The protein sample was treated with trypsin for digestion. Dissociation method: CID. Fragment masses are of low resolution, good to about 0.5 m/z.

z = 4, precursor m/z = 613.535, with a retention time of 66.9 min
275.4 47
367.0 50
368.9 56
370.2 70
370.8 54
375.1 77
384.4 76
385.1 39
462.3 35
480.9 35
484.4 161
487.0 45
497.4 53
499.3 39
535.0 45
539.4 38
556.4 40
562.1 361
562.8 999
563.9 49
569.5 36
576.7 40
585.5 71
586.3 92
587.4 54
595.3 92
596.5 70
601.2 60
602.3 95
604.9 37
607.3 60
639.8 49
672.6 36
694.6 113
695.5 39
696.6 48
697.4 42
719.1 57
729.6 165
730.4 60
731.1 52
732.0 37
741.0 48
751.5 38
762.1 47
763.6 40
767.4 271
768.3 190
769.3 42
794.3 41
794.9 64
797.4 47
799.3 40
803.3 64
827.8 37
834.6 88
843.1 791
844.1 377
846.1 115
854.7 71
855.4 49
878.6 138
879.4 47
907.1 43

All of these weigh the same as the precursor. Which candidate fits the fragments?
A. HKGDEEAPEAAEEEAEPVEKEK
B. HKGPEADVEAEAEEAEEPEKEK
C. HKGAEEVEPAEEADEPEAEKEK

Choice A (HKGDEEAPEAAEEEAEPVEKEK). Count of matched b and y ions: 17 for A, 4 for B and 4 for C.

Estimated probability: 99%
Annotation: 694.6 -> y12++, 843.1 -> y15++, 878.6 -> y16++, 586.3 -> y16+++, 767.4 -> b7